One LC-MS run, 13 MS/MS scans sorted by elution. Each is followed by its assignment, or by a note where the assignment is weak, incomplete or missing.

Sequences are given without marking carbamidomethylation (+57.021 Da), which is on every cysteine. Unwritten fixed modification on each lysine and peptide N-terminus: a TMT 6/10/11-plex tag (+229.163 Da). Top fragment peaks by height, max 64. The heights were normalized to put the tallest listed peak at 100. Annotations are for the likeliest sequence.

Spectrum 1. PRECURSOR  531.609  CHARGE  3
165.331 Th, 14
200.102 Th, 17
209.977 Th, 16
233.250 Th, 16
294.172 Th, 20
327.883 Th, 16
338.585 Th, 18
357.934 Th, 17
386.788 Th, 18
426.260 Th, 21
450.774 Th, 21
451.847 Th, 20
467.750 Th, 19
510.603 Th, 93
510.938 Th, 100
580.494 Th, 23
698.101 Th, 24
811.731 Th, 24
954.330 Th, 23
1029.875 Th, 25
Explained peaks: no assignments
Interpretation: unassigned

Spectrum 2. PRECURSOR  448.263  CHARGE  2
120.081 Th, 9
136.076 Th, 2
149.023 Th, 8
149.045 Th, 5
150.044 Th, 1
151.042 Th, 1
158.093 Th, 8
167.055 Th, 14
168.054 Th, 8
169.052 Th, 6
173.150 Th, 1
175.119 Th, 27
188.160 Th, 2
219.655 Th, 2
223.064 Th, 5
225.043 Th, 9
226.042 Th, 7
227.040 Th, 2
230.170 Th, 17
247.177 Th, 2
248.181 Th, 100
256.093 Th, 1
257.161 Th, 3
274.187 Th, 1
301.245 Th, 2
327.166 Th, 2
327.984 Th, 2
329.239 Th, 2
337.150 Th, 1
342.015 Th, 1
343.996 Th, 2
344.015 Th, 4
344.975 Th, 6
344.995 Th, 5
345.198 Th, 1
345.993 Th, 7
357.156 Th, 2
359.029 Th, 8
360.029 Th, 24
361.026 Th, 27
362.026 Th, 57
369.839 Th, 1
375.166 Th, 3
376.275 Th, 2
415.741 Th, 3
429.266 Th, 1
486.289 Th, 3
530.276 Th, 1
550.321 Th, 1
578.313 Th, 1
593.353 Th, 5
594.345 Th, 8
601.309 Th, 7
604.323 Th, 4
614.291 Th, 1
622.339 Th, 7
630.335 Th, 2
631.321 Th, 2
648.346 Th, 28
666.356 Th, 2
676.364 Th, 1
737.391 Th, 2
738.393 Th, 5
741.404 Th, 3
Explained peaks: no assignments
Interpretation: unidentified

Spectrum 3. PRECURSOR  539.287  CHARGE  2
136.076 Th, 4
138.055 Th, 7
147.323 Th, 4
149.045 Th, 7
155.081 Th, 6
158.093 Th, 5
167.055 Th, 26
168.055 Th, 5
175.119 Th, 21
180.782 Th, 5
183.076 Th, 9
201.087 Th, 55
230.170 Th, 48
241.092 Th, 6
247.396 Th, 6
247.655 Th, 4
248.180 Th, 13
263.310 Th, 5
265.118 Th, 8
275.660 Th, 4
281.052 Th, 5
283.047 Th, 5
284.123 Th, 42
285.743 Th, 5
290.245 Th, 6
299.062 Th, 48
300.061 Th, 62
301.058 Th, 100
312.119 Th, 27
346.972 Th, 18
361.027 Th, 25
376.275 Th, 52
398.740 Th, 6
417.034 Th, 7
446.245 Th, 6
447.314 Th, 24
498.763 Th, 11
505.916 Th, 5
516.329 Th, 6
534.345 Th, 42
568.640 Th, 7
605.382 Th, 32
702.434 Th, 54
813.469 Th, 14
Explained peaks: no assignments
Interpretation: none found

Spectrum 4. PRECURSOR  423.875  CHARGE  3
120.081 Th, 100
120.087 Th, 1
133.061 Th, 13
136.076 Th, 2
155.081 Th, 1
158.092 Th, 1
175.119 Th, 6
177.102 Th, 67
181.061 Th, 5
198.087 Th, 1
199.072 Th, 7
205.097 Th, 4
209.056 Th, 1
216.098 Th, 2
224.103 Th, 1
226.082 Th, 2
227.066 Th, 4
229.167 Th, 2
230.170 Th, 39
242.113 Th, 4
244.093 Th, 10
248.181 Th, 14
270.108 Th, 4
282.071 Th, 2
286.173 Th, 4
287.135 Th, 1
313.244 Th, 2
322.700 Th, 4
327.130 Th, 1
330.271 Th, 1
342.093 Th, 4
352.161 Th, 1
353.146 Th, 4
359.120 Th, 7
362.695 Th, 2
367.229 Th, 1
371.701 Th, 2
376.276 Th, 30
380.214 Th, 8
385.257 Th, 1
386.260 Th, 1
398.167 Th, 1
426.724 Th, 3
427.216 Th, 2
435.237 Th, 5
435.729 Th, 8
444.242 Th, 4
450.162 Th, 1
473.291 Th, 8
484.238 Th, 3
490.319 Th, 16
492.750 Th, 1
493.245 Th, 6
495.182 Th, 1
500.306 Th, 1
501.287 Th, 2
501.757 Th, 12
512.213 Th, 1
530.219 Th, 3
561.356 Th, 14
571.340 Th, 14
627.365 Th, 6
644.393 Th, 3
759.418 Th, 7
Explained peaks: no assignments
Interpretation: no confident match

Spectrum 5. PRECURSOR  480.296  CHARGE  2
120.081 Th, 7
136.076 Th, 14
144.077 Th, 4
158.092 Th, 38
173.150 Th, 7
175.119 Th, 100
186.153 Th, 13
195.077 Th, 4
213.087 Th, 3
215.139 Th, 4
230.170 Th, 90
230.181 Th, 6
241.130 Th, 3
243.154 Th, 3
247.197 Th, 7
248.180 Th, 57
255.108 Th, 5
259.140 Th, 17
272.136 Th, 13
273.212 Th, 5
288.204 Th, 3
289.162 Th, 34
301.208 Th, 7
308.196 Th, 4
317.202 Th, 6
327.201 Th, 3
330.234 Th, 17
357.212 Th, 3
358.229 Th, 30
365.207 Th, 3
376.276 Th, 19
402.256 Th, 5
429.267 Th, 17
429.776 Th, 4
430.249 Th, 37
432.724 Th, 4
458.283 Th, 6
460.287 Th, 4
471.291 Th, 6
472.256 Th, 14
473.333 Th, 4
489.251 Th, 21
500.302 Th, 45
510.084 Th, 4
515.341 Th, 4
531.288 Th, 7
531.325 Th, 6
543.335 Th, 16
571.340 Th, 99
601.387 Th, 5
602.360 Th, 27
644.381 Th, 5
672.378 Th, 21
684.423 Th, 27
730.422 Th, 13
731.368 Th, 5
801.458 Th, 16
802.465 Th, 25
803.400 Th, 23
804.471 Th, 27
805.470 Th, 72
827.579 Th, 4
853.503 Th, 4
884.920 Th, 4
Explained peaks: 175.119 y1 +R, 460.287 y4 +ALT, 531.325 y5 +A, 602.360 y6 +A, 358.229 b1 +Q, 429.267 b2 +A, 500.302 b3 +A, 571.340 b4 +A, 684.423 b5 +L, 158.092 y1-NH3, 259.140 y2-NH3, 330.234 a1, 471.291 precursor-H2O²⁺, 327.201 int. AAAL, 357.212 int. AALT, 230.170 whole tag
Interpretation: QAAALTR
Posterior probability: 0.90
Backbone bonds with an ion: 6 of 6
Source protein: Fractalkine (CX3CL1, P78423)
Position in protein: 92-98

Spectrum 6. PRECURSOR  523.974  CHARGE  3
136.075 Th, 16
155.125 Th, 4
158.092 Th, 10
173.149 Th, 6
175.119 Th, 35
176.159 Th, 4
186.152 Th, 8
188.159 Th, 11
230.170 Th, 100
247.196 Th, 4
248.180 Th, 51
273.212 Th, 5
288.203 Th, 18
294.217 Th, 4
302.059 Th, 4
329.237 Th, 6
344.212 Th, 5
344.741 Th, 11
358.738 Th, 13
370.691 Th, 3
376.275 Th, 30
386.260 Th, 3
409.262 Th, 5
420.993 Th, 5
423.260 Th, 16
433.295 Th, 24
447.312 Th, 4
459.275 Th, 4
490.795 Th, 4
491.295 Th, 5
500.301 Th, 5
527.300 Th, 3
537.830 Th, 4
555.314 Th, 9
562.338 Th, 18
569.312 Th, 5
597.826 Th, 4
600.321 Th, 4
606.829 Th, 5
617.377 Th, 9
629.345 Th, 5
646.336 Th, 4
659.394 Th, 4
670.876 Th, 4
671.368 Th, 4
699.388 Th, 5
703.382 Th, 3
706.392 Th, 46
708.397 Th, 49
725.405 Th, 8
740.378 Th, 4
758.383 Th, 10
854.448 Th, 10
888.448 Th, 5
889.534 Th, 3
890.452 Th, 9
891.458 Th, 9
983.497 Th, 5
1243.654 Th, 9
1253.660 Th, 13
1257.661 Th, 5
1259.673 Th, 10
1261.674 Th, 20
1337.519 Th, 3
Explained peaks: 376.275 y1 +K, 433.295 y2 +G, 562.338 y3 +E, 725.405 y4 +Y, 854.448 y5 +E, 358.738 b2²⁺ +EK, 423.260 b3²⁺ +E, 569.312 b5²⁺ +YE, 597.826 b6²⁺ +G, 136.075 immonium Y, 230.170 whole tag
Interpretation: EKEYEGK
Posterior probability: 0.80

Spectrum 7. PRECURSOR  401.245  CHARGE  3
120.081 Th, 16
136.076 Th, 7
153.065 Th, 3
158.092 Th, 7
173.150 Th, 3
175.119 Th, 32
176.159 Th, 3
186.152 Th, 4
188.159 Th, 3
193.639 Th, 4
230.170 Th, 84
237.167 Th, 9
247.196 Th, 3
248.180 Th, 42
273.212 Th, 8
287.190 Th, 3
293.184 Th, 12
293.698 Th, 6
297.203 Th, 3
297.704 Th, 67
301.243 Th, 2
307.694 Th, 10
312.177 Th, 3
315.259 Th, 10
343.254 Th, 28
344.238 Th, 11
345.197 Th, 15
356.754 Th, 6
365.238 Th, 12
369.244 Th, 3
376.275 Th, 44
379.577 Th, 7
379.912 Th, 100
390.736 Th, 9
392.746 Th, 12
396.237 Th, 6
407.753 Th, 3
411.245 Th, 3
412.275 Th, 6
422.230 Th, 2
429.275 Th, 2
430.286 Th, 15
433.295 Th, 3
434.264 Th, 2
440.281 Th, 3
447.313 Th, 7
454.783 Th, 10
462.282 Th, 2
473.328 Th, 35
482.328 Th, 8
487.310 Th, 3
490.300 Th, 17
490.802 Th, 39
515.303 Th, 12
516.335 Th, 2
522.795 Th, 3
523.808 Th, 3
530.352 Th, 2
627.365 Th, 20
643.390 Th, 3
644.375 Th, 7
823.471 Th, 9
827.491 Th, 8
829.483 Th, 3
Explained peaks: no assignments
Interpretation: no reliable match

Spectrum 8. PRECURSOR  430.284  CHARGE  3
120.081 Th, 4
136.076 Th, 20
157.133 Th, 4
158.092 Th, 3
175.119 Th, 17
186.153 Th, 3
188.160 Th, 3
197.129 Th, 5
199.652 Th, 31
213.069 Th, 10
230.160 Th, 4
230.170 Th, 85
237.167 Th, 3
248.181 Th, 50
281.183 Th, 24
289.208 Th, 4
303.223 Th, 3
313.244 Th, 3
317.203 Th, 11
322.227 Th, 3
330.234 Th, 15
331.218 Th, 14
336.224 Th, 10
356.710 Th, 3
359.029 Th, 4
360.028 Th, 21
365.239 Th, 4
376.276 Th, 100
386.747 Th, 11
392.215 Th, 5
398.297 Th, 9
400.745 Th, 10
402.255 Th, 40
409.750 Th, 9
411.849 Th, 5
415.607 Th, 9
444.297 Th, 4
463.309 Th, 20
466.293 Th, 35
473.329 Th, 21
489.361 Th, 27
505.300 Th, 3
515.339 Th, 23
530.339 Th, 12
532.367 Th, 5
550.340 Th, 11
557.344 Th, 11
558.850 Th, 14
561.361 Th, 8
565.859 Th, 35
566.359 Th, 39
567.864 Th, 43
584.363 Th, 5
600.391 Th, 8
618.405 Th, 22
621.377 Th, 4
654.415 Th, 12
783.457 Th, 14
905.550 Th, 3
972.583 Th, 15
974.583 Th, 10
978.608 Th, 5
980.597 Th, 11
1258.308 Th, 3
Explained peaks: 376.276 y1 +K, 489.361 y2 +I, 618.405 y3 +E, 444.297 y5²⁺ +LR, 331.218 b1 +T, 402.255 b2 +A, 515.339 b3 +L, 336.224 b4²⁺ +R, 400.745 b5²⁺ +E, 600.391 y3-H2O, 654.415 b4-NH3, 783.457 b5-NH3, 303.223 a1, 230.170 whole tag
Interpretation: TALREIK
Posterior probability: 0.40
Other possibilities: TAIREIK - 0.40; TALRELK - 0.10
The I/L forms fit the peaks equally well.

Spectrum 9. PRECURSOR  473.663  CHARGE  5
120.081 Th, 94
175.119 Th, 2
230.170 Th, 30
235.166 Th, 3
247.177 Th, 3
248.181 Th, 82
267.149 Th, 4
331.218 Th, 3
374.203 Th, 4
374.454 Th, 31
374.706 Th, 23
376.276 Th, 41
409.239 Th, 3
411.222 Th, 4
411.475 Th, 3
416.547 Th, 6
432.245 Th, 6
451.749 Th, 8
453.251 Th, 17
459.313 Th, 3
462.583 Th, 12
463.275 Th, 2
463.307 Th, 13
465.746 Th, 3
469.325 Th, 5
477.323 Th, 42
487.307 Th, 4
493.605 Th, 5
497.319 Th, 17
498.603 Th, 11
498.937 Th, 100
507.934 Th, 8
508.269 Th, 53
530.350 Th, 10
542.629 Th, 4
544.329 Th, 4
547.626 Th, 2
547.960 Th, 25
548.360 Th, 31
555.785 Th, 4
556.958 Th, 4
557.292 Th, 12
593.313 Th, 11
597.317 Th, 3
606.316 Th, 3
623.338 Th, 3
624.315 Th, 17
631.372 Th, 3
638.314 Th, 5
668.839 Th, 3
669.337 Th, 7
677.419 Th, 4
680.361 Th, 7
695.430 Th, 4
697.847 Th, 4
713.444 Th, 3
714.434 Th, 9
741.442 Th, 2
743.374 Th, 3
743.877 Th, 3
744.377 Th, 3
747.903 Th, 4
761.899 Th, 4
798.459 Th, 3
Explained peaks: no assignments
Interpretation: no confident match

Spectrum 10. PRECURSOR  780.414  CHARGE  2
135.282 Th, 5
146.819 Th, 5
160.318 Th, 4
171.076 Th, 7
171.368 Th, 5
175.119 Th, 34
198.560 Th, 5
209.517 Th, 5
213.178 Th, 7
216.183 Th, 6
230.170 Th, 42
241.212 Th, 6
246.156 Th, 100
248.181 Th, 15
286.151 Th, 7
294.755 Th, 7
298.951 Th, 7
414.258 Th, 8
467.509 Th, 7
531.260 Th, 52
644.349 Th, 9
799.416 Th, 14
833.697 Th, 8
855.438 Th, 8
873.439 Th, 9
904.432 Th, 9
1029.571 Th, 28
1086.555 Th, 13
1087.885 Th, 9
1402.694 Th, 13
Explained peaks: 175.119 y1 +R, 246.156 y2 +A, 1029.571 y9, 531.260 b3 +GED, 644.349 b4 +I, 873.439 b6 +QT, 1086.555 b8 +VN, 855.438 b6-H2O, 230.170 whole tag
Interpretation: GEDIQTVNIDAR
Posterior probability: 0.90
Backbone bonds with an ion: 6 of 11
Source protein: Sickle tail protein homolog (KIAA1217, Q5T5P2)
Position in protein: 1408-1419

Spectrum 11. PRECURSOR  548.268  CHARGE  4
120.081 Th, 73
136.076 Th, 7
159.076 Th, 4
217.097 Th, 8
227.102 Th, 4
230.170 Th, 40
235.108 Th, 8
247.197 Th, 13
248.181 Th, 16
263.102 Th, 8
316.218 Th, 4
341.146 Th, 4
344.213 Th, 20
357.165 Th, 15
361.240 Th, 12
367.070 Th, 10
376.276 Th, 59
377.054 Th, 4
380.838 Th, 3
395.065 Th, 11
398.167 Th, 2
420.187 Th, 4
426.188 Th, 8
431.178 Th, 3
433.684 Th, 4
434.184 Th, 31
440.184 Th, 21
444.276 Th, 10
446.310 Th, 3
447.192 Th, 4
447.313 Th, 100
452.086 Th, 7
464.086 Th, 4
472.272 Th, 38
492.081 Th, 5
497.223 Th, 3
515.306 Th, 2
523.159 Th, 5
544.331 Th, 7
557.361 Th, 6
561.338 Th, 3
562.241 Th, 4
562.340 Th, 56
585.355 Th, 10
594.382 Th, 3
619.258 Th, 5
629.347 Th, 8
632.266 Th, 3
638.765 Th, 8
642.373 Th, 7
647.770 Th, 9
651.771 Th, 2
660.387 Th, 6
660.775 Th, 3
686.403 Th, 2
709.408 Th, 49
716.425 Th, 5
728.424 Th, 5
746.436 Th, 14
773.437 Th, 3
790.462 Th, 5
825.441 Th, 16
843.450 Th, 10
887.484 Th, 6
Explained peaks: no assignments
Interpretation: unidentified

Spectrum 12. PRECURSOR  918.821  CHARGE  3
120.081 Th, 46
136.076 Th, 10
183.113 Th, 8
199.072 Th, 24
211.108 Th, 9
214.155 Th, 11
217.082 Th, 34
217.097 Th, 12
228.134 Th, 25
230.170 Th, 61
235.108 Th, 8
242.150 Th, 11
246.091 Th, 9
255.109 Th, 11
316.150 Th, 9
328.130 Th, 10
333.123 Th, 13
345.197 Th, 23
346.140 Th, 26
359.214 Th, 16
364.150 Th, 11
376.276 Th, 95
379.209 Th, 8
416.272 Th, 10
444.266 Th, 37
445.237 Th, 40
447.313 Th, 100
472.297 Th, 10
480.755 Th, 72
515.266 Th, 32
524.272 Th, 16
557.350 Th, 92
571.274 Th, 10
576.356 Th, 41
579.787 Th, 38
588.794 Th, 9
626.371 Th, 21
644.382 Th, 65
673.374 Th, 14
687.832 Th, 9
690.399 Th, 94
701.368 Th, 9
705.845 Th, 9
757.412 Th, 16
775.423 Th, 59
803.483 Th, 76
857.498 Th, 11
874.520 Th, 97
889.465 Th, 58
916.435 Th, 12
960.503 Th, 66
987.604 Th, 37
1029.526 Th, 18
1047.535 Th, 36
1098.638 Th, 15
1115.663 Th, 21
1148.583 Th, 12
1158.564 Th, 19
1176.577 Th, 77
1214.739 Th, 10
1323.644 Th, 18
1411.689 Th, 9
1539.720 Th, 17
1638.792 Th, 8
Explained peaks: no assignments
Interpretation: not identified

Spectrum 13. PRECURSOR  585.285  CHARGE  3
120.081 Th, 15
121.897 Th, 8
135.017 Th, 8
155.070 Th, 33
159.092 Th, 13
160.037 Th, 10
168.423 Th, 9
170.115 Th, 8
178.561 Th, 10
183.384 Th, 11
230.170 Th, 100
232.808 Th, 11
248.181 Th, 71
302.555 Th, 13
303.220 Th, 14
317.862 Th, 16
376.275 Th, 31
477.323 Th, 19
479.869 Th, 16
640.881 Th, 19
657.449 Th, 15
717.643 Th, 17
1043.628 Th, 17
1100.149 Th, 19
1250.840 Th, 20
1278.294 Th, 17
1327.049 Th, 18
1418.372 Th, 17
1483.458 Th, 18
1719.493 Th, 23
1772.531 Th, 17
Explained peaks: no assignments
Interpretation: no peptide assigned

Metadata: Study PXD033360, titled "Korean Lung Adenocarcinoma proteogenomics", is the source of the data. Sample organism: Homo sapiens. Experimental condition: material: lung tissue; clinical group: never-smoker lung adenocarcinoma without EGFR or ALK alteration; extract: tryptic peptides, high-pH reversed-phase fraction, global proteome; fraction: 11. The sample was digested using trypsin. Measured on Q Exactive (HCD).